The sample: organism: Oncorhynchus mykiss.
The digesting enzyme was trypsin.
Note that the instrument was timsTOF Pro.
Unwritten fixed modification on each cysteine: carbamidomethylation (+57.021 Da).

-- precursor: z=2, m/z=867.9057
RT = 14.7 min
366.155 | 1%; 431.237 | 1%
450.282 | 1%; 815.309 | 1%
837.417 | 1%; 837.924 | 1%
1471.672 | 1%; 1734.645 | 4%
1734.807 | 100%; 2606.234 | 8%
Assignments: 431.237 (y3 +QQR), 450.282 (b4), 1471.672 (y12-CH4SO), 1734.807 (p)
Possible sequences:
* KAHISFCPTM(ox)DQQR | 60%
Precursor neutral mass: 1733.797 Da